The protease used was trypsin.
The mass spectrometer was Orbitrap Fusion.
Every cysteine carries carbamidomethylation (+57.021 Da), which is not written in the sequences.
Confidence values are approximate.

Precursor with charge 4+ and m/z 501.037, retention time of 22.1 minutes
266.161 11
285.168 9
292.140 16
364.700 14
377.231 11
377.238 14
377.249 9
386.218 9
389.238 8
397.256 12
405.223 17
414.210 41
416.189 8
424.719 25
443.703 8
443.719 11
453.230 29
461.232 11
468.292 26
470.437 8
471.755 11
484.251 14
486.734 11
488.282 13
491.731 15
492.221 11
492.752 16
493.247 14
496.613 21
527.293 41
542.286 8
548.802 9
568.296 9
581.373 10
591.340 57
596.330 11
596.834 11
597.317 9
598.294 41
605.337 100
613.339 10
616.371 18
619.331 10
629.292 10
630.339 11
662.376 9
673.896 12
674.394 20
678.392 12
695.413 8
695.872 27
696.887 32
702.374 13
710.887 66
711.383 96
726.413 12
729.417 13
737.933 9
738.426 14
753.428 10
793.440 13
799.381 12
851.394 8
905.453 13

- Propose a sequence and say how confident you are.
  RQELQTSRPLPNIALHK 0.99

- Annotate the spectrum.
  y2-H2O 266.161; b2 285.168; a3 386.218; y3 397.256; b3 414.210; y4 468.292; b4 527.293; b9^2 548.802; y5 581.373; b10-H2O^2 596.330; b10-H2O^2 13C 596.834; b10^2 605.337; y12^2 673.896; y6-NH3 678.392; y6 695.413; b12-NH3^2 702.374; b12^2 710.887; b12^2 13C 711.383; y13-NH3^2 729.417; y13^2 737.933

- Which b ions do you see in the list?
  b2, b3, b4, b9, b10 and b12.